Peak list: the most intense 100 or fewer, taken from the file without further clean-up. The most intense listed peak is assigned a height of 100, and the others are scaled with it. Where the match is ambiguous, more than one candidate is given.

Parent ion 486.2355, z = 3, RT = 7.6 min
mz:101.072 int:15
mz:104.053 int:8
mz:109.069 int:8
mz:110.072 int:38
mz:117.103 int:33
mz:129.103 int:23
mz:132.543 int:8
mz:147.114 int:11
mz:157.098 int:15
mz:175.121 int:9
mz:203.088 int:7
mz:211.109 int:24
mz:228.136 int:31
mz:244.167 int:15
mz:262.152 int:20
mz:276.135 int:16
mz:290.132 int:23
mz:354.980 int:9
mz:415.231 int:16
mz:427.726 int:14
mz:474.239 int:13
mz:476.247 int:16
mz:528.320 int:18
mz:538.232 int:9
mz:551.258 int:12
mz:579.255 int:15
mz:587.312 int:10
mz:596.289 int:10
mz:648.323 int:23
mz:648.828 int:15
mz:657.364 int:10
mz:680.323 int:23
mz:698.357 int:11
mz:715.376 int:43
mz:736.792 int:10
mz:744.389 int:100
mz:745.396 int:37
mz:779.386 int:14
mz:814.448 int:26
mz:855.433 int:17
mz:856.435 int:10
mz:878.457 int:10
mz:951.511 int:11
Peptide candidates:
#1 PSEQHVQIM[+15.9949]ESR (firm)
Calculated mass: 1455.6776 Da
Intensity explained: 41%
From protein: Large ribosomal subunit protein mL58 (MRPL20, P22354)
Position in protein: 155-166
Order taken from the database: S2-H5, Q7-I8, M9-E10
Fragment ions: 101.072 imm(Q) | 104.053 imm(M) | 110.072 imm(H) | 157.098 a2 | 175.121 y1 | 262.152 y2 | 290.132 b5^2 | 538.232 y4 | 551.258 a5 | 579.255 b5 | 648.323 y11-CH4SO^2 | 648.828 y11-CH4SO^2 iso1 | 680.323 y11^2 | 715.376 y6-CH4SO | 779.386 y6 | 814.448 y7-CH4SO | 878.457 y7 | 951.511 y8-CH4SO

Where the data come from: This sample is of Saccharomyces cerevisiae origin. Experimental condition: material: mitochondria; genotype: fmp40 deletion; method: Orbitrap Exploris 480, DDA positive mode. Proteins were cut into peptides with trypsin. Fragmentation method: HCD.